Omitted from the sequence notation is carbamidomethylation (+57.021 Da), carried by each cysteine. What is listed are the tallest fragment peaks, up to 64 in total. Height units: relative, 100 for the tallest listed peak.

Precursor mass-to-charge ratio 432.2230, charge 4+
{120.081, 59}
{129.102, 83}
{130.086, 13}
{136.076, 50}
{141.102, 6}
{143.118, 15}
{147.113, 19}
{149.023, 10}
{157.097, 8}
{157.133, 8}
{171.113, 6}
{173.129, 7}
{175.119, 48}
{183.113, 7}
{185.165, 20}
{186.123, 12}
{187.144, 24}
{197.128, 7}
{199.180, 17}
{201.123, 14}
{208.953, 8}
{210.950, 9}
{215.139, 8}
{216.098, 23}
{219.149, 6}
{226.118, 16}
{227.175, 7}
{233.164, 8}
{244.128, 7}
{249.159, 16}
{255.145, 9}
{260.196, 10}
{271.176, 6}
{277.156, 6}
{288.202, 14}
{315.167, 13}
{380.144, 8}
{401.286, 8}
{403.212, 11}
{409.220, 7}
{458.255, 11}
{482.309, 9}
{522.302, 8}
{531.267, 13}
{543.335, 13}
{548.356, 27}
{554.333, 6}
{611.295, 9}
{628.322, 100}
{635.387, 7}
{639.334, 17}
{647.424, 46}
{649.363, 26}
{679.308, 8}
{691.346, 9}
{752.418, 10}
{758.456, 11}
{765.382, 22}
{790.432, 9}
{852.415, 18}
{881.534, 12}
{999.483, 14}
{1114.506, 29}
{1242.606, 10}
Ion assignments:
628.322	y5
129.102	a2
120.081	F immonium
175.119	y1
1114.506	y9
765.382	y6
852.415	y7
226.118	int. PQ
999.483	y8
531.267	y4
403.212	y3
1242.606	y10
611.295	y5-17
255.145	y2-17
157.097	b2
244.128	int. DK
Proposed sequence: GVIVDKDFSHPQMPR
Estimated confidence: very high, 99%
Formula: C76H120N22O22S; Calculated monoisotopic mass: 1724.8668 Da; Error: -2.3 ppm; Matched intensity: 42%; Backbone bonds with an ion: 10 of 14; Protein match: T-complex protein 1 subunit epsilon (G4VF75); Organism: Schistosoma mansoni; Neutral mass: 1724.863 Da

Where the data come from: Organism of origin: Schistosoma mansoni. Sample details: material: male posterior third (back end); time: adult, 45 days after mouse infection; sex: male. The digestion used trypsin.